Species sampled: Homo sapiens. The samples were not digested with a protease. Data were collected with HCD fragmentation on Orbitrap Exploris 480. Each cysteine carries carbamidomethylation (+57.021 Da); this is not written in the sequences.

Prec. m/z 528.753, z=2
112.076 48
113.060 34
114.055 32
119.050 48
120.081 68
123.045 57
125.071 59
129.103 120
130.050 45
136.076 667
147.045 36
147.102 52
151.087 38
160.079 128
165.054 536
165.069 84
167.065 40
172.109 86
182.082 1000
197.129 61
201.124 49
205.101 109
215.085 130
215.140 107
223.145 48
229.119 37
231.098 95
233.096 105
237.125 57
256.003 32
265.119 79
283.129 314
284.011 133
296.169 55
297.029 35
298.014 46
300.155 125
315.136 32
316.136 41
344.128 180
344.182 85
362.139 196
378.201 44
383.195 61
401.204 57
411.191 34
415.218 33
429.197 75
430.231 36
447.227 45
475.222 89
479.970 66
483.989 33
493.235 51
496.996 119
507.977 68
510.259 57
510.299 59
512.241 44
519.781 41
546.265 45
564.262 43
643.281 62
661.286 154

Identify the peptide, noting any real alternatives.
MTEIADLTY
Estimated probability: 99%

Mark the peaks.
{"imm Y": 136.08, "y1": 182.08, "internal LT-H2O": 197.13, "internal DL-CO": 201.12, "a2": 205.10, "b2-H2O": 215.09, "internal LT": 215.14, "internal DL": 229.12, "internal TE": 231.10, "b2": 233.10, "y2-H2O": 265.12, "y2": 283.13, "internal IAD": 300.16, "b3-H2O": 344.13, "internal TEI": 344.18, "b3": 362.14, "y3-H2O": 378.20, "internal ADLT": 401.20, "internal TEIA": 415.22, "internal EIAD": 429.20, "a4": 447.23, "b4": 475.22, "y4-H2O": 493.24, "b5": 546.27, "y5-H2O": 564.26, "b6-H2O": 643.28, "b6": 661.29}

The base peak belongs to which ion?
It is y1 at m/z 182.082: the last residue (Y), charge 1+.